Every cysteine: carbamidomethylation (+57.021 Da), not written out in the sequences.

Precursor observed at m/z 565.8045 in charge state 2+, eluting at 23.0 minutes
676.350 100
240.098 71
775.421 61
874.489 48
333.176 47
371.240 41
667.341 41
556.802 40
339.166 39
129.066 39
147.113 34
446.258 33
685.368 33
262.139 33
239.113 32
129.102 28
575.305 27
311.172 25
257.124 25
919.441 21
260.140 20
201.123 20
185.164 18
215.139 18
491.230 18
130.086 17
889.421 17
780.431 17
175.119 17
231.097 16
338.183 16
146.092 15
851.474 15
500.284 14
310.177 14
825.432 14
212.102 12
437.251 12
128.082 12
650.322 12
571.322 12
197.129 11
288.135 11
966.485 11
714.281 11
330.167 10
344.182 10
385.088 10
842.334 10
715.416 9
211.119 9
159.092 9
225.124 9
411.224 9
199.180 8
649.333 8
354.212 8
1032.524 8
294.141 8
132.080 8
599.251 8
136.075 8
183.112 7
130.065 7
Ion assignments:
- y1-H2O, 129.102
- y1-NH3, 130.086
- y1, 147.113
- internal VT-H2O, 183.112
- internal VT, 201.123
- internal TE, 231.097
- b2-H2O, 239.113
- b2-NH3, 240.098
- b2, 257.124
- y2, 262.139
- y6-NH3²⁺, 330.167
- y3, 333.176
- b3-H2O, 338.183
- b3-NH3, 339.166
- internal TEI, 344.182
- b4-H2O, 437.251
- y4, 446.258
- p-H2O²⁺, 556.802
- y5, 575.305
- b6-H2O, 667.341
- y6, 676.350
- y7, 775.421
- b7-H2O, 780.431
- y8, 874.489
- b9-H2O, 966.485
Best match: QQVVTEIADK
P(correct): 0.99
Mods: none | Mass error: -3.1 ppm | Matched intensity: 59% | Backbone bonds with an ion: 8 of 9 | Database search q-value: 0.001 | Order not fixed by the main ion series: none

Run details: Proteins were cut into peptides with trypsin. These are HCD spectra acquired on Q Exactive HF.